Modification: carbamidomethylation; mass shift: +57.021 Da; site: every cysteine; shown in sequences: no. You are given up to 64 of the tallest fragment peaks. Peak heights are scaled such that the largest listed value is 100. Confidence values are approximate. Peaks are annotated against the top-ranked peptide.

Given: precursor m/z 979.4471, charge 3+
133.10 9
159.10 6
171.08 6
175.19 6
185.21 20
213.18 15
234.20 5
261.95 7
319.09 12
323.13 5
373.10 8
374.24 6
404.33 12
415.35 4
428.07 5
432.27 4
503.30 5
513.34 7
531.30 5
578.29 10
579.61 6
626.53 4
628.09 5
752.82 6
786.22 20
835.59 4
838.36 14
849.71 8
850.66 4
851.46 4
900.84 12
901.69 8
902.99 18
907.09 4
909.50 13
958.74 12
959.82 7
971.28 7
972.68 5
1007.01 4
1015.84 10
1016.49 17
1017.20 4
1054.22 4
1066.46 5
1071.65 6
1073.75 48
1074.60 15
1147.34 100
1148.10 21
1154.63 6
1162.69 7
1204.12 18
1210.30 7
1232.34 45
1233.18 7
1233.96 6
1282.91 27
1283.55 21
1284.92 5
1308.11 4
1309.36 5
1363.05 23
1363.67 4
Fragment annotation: 175.19 -> y(1), 835.59 -> y(7), 1154.63 -> y(9), 578.29 -> y(9) 2+, 786.22 -> y(13) 2+, 900.84 -> y(15) 2+, 958.74 -> y(16) 2+, 1015.84 -> y(17) 2+, 1073.75 -> y(18) 2+, 1147.34 -> y(19) 2+, 1232.34 -> y(21) 2+, 1282.91 -> y(22) 2+, 1363.05 -> y(23) 2+, 213.18 -> b(2), 373.10 -> b(3), 531.30 -> b(5), 1308.11 -> b(23) 2+, 1007.01 -> y(17)-H2O 2+, 902.99 -> y(23)-H2O 3+, 513.34 -> b(5)-H2O, 185.21 -> a(2), 503.30 -> a(5)
Best hit: IVCTGLFDDDTETAEDYREALAEFR - 0.99
Chemical formula: C126H190N32O47S | Theoretical neutral mass: 2935.3182 Da | Precursor mass error: +0.4 ppm | Intensity explained: 55% | Cleavages seen: 14 of 24 | Order not fixed by the main ion series: I1-V2, T11-E12, T13-D16, Y17-R18, E19-E23

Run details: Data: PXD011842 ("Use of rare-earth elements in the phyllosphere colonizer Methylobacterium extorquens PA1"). Species of origin: Methylorubrum extorquens PA1. The enzyme used for digestion was trypsin. Setup: Orbitrap Fusion, HCD. Low-resolution MS/MS; allow 0.5 m/z on fragment masses.